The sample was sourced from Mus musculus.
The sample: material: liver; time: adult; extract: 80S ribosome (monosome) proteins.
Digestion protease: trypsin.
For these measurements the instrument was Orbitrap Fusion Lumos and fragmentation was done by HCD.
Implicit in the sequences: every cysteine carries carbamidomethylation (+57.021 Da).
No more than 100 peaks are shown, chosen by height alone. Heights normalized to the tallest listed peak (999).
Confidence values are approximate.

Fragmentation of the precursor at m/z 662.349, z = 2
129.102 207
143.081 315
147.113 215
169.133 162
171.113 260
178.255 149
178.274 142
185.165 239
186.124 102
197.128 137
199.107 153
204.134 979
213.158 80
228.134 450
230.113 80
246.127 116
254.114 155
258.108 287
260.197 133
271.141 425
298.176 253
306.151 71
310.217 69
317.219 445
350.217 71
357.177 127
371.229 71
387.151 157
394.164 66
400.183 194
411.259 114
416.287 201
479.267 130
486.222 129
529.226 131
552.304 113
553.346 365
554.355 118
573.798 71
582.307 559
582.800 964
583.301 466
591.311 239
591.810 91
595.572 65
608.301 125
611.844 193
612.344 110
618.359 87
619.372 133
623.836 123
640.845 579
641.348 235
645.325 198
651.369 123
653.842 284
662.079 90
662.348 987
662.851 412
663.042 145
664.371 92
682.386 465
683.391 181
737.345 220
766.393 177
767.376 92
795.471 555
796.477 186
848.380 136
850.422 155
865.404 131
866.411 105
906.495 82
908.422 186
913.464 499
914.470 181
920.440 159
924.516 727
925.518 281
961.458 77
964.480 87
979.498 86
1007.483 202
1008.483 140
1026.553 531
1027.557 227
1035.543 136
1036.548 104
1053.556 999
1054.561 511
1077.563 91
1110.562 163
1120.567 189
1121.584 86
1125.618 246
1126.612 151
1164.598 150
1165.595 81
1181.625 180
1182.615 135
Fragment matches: 147.113 y1 +K, 204.134 y2 +G, 317.219 y3 +I, 416.287 y4 +V, 553.346 y5 +H, 682.386 y6 +E, 795.471 y7 +I, 924.516 y8 +E, 1053.556 y9 +E, 1181.625 y10 +Q, 591.311 y10 2+, 143.081 b1 +[+43.0058]-V, 271.141 b2 +Q, 400.183 b3 +E, 529.226 b4 +E, 908.422 b7 +IEH, 1007.483 b8 +V, 1120.567 b9 +I, 129.102 y1-H2O, 186.124 y2-H2O, 664.371 y6-H2O, 906.495 y8-H2O, 1035.543 y9-H2O, 1164.598 y10-NH3, 582.307 y10-H2O 2+, 582.800 y10-NH3 2+, 254.114 b2-NH3, 653.842 prec-NH3 2+, 662.348 prec 2+, 171.113 internal-IG, 185.165 internal-VI-CO, 213.158 internal-VI, 230.113 internal-QE-CO, 258.108 internal-QE, 350.217 internal-HVI, 387.151 internal-QEE, 554.355 y5 isotope, 583.301 y10-NH3 2+ isotope, 591.810 y10 2+ isotope, 662.851 prec 2+ isotope, 683.391 y6 isotope, 796.477 y7 isotope, 925.518 y8 isotope, 1008.483 b8 isotope, 1036.548 y9-H2O isotope, 1054.561 y9 isotope, 1165.595 y10-NH3 isotope
Candidates, best first:
#1 [+43.0058]-VQEEIEHVIGK, probability 0.85
Molecular formula: C57H94N16O20; Calculated monoisotopic mass: 1322.6830 Da; Matched intensity: 63%; Bonds covered: 10 of 10; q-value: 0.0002; Order taken from the database: none